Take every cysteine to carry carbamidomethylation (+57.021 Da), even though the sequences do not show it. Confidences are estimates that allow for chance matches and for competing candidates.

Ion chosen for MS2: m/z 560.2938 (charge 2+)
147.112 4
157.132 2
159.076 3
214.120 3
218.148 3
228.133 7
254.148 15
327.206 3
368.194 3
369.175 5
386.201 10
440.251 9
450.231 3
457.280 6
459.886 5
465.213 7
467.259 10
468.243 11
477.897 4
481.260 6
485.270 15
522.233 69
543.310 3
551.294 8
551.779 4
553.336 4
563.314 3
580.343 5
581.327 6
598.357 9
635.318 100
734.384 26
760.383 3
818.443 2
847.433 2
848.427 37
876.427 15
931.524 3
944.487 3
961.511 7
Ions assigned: y1 = 147.112, b2 = 159.076, y2 = 218.148, LN internal = 228.133, b3-H2O = 254.148, b4-H2O = 368.194, b4-NH3 = 369.175, b4 = 386.201, y4 = 465.213, b5-H2O = 467.259, b5-NH3 = 468.243, y9 2+ = 481.260, b5 = 485.270, y5 = 522.233, precursor-H2O 2+ = 551.294, precursor-NH3 2+ = 551.779, b6-H2O = 580.343, b6-NH3 = 581.327, b6 = 598.357, y6 = 635.318, y7 = 734.384, y8 = 848.427, y9-NH3 = 944.487, y9 = 961.511
Rank 1: GTLNVLGSCAK (confidence 99%)
Modifications: only the fixed ones
Calculated mass: 1118.5754 Da
Backbone bonds with an ion: 8 of 10
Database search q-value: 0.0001
Residues whose order the peaks leave open: G1-T2, S8-C9

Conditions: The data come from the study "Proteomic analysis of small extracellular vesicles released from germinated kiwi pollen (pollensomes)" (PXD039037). Origin (species): Actinidia chinensis. The digest was prepared with trypsin. What were the spectra measured on? TripleTOF 6600.